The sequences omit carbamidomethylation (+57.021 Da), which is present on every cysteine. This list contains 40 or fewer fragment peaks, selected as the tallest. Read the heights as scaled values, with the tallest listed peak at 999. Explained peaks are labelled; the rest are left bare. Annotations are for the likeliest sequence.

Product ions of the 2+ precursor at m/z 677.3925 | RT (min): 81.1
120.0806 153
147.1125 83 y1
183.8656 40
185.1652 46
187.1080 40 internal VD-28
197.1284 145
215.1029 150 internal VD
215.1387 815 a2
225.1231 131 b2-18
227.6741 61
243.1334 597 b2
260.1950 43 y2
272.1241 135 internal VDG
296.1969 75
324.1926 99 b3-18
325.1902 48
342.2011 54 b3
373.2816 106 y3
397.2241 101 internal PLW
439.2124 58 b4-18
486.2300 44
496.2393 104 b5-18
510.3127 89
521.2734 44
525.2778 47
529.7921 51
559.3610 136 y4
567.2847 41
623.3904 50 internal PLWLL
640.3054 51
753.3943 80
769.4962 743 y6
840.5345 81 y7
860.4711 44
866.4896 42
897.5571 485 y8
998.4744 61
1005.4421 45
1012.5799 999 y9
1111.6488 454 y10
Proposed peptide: ELVDGAPLWLLK - 99%
Mods: none
Elemental formula: C65H104N14O17
Monoisotopic mass: 1352.7704 Da
Share of listed intensity explained: 82%
Cleavages seen: 9 of 11
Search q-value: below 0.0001
Organism: Homo sapiens
Measured neutral mass: 1352.770 Da
Order not shown by the fragments: E1-L2, P7-L8

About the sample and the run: Biological source: Homo sapiens. Sample details: material: colon biopsy tissue; clinical group: severe ulcerative colitis; treatment: none (no infliximab history). enzyme=trypsin. The spectra come from Orbitrap Exploris 480, and fragmentation was by HCD.